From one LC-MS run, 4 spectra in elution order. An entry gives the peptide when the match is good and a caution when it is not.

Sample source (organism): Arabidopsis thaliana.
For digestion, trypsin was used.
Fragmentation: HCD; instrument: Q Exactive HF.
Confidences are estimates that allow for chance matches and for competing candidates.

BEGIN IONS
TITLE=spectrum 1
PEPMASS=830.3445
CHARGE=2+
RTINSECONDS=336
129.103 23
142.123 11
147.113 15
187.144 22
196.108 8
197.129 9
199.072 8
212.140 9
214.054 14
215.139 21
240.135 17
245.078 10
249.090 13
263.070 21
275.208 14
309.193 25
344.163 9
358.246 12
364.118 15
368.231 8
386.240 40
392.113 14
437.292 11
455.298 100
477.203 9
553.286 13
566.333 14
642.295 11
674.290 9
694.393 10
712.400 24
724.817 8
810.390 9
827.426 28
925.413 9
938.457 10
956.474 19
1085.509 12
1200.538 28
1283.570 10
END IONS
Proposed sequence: LTM[Oxidation]DEEDEQPT[Phospho]KK (confidence 99%)
Marked peaks: y1 147.113, y2 275.208, y6 810.390, y7 925.413, b2 215.139, b4 477.203, y1-H2O 129.103, y3-H3PO4 358.246, y4-H3PO4 455.298, y6-H3PO4 712.400, y7-H3PO4 827.426, y8-H3PO4 956.474, y9-H3PO4 1085.509, y10-H3PO4 1200.538, y11-H3PO4++ 674.290, y12-H3PO4++ 724.817, b2-H2O 197.129, b3-H2O 344.163, a2 187.144, internal DE 245.078, internal TM[Oxidation] 249.090, internal M[Oxidation]D 263.070, internal TM[Oxidation]D 364.118, internal M[Oxidation]DE 392.113

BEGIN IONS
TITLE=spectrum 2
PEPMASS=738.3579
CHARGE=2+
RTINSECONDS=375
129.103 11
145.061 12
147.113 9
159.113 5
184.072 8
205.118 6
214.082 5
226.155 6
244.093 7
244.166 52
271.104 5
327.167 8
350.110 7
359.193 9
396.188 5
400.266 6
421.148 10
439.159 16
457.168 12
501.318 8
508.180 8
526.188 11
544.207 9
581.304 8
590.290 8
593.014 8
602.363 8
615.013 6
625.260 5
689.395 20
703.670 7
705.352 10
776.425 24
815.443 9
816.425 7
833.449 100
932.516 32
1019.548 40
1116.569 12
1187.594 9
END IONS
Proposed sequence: GSGSAN[Ammonia-loss]SVGSSTTRPK (confidence 75%); or something else (confidence 25%)
Marked peaks: y1 147.113, y2 244.166, y3 400.266, y4 501.318, y5 602.363, y6 689.395, y7 776.425, y8 833.449, y9 932.516, y10 1019.548, y11 1116.569, y12 1187.594, b2 145.061, b6 457.168, y1-H2O 129.103, y2-H2O 226.155, y8-H2O 815.443, y8-NH3 816.425, b3-H2O 184.072, b4-H2O 271.104, b6-H2O 439.159, b7-H2O 526.188, b8-H2O 625.260

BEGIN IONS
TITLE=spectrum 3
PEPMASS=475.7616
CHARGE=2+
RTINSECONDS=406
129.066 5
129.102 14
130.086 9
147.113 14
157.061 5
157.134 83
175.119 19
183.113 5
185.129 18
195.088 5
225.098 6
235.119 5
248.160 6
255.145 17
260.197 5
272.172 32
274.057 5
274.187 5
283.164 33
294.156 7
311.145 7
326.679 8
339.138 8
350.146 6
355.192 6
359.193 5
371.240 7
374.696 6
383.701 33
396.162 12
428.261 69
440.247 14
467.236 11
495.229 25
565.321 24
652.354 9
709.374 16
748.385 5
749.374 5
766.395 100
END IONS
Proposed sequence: ALGGSHGVPR (confidence 99%)
Marked peaks: y1 175.119, y2 272.172, y3 371.240, y4 428.261, y5 565.321, y5++ 283.164, y6 652.354, y6++ 326.679, y7 709.374, y7++ 355.192, y8 766.395, y8++ 383.701, y9++ 440.247, b2 185.129, y2-NH3 255.145, y8-H2O 748.385, y8-NH3 749.374, y8-H2O++ 374.696, a2 157.134, internal HG 195.088, internal SH 225.098, internal HGV 294.156, internal GGSH 339.138

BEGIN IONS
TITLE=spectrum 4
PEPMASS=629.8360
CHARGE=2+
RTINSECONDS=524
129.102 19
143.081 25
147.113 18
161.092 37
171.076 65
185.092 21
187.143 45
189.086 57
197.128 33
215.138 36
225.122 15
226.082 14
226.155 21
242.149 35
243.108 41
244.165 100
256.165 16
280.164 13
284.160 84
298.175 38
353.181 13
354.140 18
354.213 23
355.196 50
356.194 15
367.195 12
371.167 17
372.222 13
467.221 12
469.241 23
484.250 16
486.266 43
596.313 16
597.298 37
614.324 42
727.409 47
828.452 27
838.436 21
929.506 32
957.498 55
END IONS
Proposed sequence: STIT[Formyl]TLQNQPK (confidence 85%); or something else (confidence 15%)
Marked peaks: y1 147.113, y2 244.165, y3 372.222, y4 486.266, y5 614.324, y6 727.409, y7 828.452, y8 957.498, b2 189.086, y1-H2O 129.102, y2-H2O 226.155, y3-H2O 354.213, y3-NH3 355.196, y4-NH3 469.241, y5-NH3 597.298, b2-H2O 171.076, b3-H2O 284.160, a2 161.092, internal TI-CO 187.143, internal TI-H2O 197.128, internal TI 215.138, internal LQ 242.149, internal QN 243.108, internal LQN 356.194, internal QNQ 371.167, internal LQNQ 484.250